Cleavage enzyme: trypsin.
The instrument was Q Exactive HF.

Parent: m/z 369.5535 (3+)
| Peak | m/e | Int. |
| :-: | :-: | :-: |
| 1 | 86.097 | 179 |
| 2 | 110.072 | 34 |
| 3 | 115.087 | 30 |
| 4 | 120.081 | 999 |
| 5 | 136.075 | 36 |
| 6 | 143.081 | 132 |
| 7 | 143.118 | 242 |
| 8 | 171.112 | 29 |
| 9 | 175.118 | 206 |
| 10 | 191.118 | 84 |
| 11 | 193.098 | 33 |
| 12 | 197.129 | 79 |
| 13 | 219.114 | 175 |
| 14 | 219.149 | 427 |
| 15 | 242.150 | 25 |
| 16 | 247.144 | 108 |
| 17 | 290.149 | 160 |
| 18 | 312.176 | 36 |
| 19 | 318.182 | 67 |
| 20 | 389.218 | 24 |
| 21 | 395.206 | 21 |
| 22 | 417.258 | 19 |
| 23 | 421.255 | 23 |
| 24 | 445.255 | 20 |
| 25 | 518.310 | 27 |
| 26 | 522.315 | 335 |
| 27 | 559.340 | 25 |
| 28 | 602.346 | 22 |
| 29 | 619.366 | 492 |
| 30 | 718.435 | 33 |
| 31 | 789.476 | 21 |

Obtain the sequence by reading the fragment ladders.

Precursor m/z = 369.5535, charge = 3+, neutral mass = 1105.639 Da.

y-ion series, C-terminus onward, starting at 19.018 (water plus a proton):
y1 175.118: +156.100 = R
y2 312.176: +137.058 = H
y4 522.315: +210.139 = a gap consistent with L/I + P
y5 619.366: +97.051 = P
y6 718.435: +99.069 = V
y7 789.476: +71.041 = A
Difference between MH+ and the last y ion: 317.17 = residues not identified by this step

b series, N-terminal residue first, counted from a proton (1.007):
b2 247.144: +246.137 = a gap consistent with F + V
b3 318.182: +71.038 = A
b4 389.218: +71.036 = A

Sequence with mass gaps: [gap 246.137]AAVP[gap 210.139]HR.

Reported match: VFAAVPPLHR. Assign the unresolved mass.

246.137: VF, 246.137 by calculation
210.139: PL, 210.137 by calculation
The whole peptide comes to 1105.640 Da, against 1105.639 measured.

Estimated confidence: firm
Explained peaks:
m/z 175.118: y1
m/z 312.176: y2
m/z 522.315: y4
m/z 619.366: y5
m/z 718.435: y6
m/z 789.476: y7
m/z 247.144: b2
m/z 318.182: b3
m/z 389.218: b4
m/z 602.346: y5-NH3
m/z 219.149: a2
m/z 115.087: int(AA-CO)
m/z 143.081: int(AA)
m/z 143.118: int(AV-CO)
m/z 171.112: int(AV)
m/z 191.118: int(FA-CO)
m/z 197.129: int(VP)
m/z 219.114: int(FA)
m/z 242.150: int(AAV)
m/z 290.149: int(FAA)
m/z 445.255: int(PPLH)
m/z 86.097: imm L/I
m/z 110.072: imm H
m/z 120.081: imm F